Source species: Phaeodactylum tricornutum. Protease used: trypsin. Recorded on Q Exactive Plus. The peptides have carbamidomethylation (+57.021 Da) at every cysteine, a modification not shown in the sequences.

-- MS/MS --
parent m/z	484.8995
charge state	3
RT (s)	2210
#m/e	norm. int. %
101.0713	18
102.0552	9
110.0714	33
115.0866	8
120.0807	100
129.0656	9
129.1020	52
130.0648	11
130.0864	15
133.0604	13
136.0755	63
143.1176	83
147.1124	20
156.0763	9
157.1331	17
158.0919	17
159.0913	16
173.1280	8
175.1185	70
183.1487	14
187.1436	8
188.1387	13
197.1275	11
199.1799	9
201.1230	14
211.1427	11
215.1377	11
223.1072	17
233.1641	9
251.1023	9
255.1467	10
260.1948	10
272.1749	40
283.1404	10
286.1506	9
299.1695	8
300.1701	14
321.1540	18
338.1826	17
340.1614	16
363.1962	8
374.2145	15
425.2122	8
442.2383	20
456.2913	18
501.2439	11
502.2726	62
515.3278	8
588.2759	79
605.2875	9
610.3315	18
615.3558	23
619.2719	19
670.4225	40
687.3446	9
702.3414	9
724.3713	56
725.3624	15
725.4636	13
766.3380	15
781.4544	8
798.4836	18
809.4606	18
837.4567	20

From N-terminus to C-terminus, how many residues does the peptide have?
11 residues.

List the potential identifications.
KEM[Oxidation]VDFVSYYR, probability 0.99

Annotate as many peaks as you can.
120.0807: imm(F)
588.2759: y4
175.1185: y1
136.0755: imm(Y)
619.2719: b5
321.1540: y2-NH3
338.1826: y2
158.0919: y1-NH3
766.3380: b6
501.2439: y3
702.3414: b6-CH4SO
102.0552: imm(E)
687.3446: y5